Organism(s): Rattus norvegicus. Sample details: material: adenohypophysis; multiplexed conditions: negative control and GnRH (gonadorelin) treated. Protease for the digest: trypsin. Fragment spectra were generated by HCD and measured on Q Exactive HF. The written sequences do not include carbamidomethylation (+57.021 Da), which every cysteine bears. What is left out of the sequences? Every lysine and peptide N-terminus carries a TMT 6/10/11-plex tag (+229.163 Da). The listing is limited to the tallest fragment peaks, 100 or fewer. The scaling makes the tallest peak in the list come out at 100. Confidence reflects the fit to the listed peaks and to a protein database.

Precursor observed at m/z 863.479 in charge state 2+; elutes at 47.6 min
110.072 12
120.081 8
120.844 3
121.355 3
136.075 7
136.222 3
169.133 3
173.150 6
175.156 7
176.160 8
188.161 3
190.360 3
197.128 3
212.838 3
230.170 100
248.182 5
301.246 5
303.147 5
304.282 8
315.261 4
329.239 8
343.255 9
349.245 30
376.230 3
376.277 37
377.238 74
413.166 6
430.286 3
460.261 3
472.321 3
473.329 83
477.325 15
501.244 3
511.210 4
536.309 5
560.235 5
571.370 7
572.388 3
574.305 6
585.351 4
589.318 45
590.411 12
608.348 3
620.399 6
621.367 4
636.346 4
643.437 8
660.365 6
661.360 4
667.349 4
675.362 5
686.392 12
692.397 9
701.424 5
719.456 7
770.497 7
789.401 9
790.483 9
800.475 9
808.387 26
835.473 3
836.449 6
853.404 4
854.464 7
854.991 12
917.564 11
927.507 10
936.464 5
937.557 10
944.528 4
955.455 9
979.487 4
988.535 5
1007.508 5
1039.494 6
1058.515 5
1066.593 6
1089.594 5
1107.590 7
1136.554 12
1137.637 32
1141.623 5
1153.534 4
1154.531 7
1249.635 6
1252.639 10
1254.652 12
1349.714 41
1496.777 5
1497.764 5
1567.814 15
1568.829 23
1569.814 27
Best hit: FPN[+0.9840]AEFAEITK 98%
Modified residues: deamidation on N3
Calculated mass: 1724.9391 Da
Matched intensity: 49%
From protein: Albumin (Alb, P02770)
Taxon: Rattus norvegicus
Precursor neutral mass: 1724.943 Da
Residues the ladder does not order: none
Ions assigned: 120.081 = immonium F | 230.170 = whole tag | 349.245 = a1 | 376.277 = y1 | 377.238 = b1 | 413.166 = int(PN[+0.9840]AE) | 477.325 = y2 | 560.235 = int(PN[+0.9840]AEF) | 572.388 = y3-18 | 589.318 = b3 | 590.411 = y3 | 660.365 = b4 | 675.362 = y10^2 | 719.456 = y4 | 789.401 = b5 | 790.483 = y5 | 854.464 = parent-18^2 | 936.464 = b6 | 937.557 = y6 | 1007.508 = b7 | 1066.593 = y7 | 1136.554 = b8 | 1137.637 = y8 | 1249.635 = b9 | 1252.639 = y9 | 1349.714 = y10